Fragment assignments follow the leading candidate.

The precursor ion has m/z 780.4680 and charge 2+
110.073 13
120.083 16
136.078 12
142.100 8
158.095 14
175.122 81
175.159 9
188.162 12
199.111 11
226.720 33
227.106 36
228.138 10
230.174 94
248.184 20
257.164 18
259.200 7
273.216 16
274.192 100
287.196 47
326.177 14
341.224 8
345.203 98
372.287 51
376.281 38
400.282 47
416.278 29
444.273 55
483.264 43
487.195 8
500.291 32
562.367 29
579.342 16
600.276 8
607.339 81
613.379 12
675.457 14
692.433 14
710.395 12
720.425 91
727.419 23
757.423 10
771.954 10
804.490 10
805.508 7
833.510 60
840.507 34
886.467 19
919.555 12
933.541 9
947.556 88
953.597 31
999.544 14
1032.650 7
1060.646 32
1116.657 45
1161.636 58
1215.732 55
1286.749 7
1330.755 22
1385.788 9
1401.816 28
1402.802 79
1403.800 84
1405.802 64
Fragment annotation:
mz,ion
136.078,imm Y
158.095,y_1-NH3
175.122,y_1
199.111,internal-PE-CO
227.106,internal-PE
228.138,internal-LN
230.174,intact tag
257.164,y_2-NH3
274.192,y_2
326.177,internal-PEV
341.224,internal-LLN
345.203,b_1
416.278,a_2
444.273,b_2
483.264,y_4-NH3
500.291,y_4
579.342,a_3
607.339,b_3
613.379,y_5
692.433,a_4
710.395,y_6-NH3
720.425,b_4
727.419,y_6
771.954,precursor-NH3++
805.508,a_5
833.510,b_5
840.507,y_7
919.555,a_6
947.556,b_6
953.597,y_8
1032.650,a_7
1060.646,b_7
1116.657,y_9
1215.732,y_10
1286.749,b_9
Plausible peptides:
1) (tmt)-DVYLLNLPEVR | 0.99
Modifications: a TMT 6/10/11-plex tag on the N-terminus | Elemental formula: C69[13C]4H119N16[15N]O20 | Calculated mass: 1558.8922 Da | Bonds covered: 9 of 10 | Measured neutral mass: 1558.921 Da | Residues the ladder does not order: P8-E9

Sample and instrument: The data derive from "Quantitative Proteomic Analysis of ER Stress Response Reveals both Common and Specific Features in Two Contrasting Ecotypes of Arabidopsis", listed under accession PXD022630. The sample comes from Arabidopsis thaliana. Sample details: material: whole seedlings. Proteins were cut into peptides with trypsin. Peptides were fragmented with HCD and the spectra were recorded on Q Exactive.